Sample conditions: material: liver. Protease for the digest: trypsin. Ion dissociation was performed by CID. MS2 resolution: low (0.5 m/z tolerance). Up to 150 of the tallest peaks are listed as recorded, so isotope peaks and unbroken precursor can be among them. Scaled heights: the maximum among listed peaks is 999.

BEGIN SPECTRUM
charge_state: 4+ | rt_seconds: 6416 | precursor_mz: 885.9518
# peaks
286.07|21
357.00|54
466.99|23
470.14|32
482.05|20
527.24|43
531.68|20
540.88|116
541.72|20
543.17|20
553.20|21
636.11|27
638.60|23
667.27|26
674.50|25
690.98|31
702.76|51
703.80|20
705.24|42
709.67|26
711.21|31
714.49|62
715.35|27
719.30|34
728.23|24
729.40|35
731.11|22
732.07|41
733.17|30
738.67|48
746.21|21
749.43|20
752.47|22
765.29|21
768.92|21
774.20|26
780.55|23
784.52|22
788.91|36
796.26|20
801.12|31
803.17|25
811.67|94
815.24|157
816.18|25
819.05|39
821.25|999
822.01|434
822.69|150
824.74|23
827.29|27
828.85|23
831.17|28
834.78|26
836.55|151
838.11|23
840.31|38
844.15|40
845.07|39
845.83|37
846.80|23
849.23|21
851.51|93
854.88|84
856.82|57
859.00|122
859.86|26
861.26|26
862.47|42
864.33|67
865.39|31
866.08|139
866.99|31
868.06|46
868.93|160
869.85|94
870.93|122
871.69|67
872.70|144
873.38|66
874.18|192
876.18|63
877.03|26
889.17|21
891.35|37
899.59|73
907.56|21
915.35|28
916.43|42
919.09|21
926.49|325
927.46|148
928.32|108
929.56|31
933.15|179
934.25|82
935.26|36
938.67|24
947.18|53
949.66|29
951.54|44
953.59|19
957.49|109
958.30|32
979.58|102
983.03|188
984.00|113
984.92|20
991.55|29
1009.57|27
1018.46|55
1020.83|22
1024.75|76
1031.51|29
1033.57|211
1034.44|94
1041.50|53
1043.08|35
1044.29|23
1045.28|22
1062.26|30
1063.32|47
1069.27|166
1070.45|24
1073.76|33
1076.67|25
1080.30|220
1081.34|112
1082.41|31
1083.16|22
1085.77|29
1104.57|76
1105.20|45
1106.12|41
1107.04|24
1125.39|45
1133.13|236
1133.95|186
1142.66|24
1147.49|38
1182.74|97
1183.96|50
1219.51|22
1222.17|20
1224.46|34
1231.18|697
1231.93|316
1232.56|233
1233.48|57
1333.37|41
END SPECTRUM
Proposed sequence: unassigned